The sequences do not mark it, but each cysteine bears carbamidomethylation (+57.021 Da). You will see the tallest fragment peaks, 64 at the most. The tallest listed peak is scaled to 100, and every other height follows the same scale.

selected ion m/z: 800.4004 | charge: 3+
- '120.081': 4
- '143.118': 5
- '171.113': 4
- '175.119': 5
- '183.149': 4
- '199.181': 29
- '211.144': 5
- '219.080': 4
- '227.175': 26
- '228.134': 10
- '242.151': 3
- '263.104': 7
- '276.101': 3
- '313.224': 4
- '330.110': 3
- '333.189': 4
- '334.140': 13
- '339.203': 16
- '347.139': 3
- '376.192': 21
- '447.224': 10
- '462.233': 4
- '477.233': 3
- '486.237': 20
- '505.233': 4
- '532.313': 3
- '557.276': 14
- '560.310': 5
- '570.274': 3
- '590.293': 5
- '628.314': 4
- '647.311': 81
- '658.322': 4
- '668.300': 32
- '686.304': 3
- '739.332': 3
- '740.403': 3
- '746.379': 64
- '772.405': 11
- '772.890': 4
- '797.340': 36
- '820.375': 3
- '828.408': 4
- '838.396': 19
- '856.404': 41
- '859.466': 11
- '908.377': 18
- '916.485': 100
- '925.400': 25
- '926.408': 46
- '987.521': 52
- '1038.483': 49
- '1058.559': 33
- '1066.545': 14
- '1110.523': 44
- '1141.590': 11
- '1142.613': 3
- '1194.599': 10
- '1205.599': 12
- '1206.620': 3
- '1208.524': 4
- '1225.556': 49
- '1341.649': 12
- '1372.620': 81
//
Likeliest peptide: GLGLDEN[Deamidated]GVPIQM[Oxidation]AAGLVGQESAR, 95%
Chemical formula: C100H167N29O37S; Calculated monoisotopic mass: 2398.1798 Da; Mass error: -0.2 ppm; Intensity explained: 52%; Backbone bonds with an ion: 15 of 23; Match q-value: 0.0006; Measured neutral mass: 2398.179 Da; Residues the ladder does not order: G1-L2, L4-V9, P10-I11, S22-A23
Fragment assignments: a2 (143.12), b2 (171.11), y1 (175.12), internal PI-CO (183.15), internal PI (211.14), internal M[Oxidation]A (219.08), b3 (228.13), internal IQ (242.15), internal QM[Oxidation] (276.10), y3 (333.19), internal PIQ (339.20), internal QM[Oxidation]A (347.14), y4 (462.23), internal PIQM[Oxidation] (486.24), internal PIQM[Oxidation]A (557.28), y5 (590.29), internal PIQM[Oxidation]AA (628.31), y6 (647.31), y13-H2O++ (658.32), b8-H2O (739.33), y15-CH4SO++ (740.40), y7 (746.38), y15++ (772.41), a9 (828.41), b9-H2O (838.40), b9 (856.40), y8 (859.47), y9 (916.49), y10 (987.52), y11 (1058.56), b11 (1066.55), y12-CH4SO (1141.59), b12 (1194.60), y12 (1205.60)

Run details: The study covers Spodoptera frugiperda and Trichoplusia ni. The sample: strain: High Five; material: cells; extract: tryptic peptides, high pH reversed-phase prefractionated; method: MaxQuant Andromeda peak list, HCD FTMS. Proteolytic enzyme: trypsin. Multiply charged fragments may be listed at their singly charged m/z, since the data were charge-deconvoluted.